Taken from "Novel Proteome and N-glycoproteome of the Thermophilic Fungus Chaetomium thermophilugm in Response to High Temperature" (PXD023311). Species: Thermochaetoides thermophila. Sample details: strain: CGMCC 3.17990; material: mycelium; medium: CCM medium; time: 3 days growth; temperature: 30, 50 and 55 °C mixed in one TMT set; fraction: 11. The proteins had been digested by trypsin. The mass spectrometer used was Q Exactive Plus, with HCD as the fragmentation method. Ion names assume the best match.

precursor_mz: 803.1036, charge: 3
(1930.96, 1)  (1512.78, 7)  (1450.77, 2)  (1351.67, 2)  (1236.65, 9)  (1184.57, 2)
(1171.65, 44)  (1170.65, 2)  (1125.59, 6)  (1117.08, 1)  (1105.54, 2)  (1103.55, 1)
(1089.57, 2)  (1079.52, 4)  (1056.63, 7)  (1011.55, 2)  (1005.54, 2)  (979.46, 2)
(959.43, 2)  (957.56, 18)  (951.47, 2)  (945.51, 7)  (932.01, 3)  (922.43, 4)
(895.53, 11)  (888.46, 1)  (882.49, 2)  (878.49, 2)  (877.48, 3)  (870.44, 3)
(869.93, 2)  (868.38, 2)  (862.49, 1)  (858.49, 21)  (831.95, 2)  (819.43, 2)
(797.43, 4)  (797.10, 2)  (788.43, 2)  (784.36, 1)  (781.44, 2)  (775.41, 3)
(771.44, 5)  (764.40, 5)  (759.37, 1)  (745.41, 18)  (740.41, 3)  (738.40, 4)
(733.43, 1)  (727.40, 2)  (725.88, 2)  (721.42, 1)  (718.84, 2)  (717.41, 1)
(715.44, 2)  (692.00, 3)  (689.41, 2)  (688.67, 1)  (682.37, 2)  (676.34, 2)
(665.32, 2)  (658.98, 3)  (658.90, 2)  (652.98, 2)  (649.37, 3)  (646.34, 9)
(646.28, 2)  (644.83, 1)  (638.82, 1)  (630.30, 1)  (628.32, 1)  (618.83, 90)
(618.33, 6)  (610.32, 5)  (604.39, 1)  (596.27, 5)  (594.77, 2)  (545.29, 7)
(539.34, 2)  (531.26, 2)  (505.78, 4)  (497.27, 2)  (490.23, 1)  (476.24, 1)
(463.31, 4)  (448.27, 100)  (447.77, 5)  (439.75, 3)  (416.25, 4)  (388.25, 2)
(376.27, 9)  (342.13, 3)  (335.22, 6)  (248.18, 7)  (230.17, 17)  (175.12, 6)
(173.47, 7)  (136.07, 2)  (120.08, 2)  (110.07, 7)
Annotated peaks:
- 175.12: y1
- 335.22: y3^2
- 895.53: y5
- 448.27: y5^2
- 505.78: y6^2
- 1236.65: y8
- 618.83: y8^2
- 1351.67: y9
- 676.34: y9^2
- 725.88: y10^2
- 775.41: y11^2
- 831.95: y12^2
- 932.01: y14^2
- 416.25: b1
- 545.29: b2
- 646.34: b3
- 745.41: b4
- 858.49: b5
- 957.56: b6
- 1056.63: b7
- 1171.65: b8
- 1512.78: b11
- 439.75: y5-NH3^2
- 497.27: y6-NH3^2
- 610.32: y8-NH3^2
- 628.32: b3-H2O
- 727.40: b4-H2O
- 388.25: a1
- 717.41: a4
- 797.10: p-H2O^3
- 797.43: p-NH3^3
- 342.13: internal-DPE
- 721.42: internal-PEHK(+229.16)
- 110.07: imm. H
- 230.17: whole tag
Peptide: (+229.16)-WETVLVVDPEDPEHK(+229.16)R, firm, 99%
Modified residues: a TMT 6/10/11-plex tag on the N-terminus and a TMT 6/10/11-plex tag on K15
Elemental formula: C103[13C]8H173N25[15N]2O32
Monoisotopic mass: 2406.2949 Da
Intensity explained: 71%
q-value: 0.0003
From protein: Putative mitochondrion protein (CTHT_0058180, G0SCR7)
Position in protein: 180-195
Neutral mass: 2406.289 Da
Order not fixed by the main ion series: P9-E10, P12-E13, H14-K15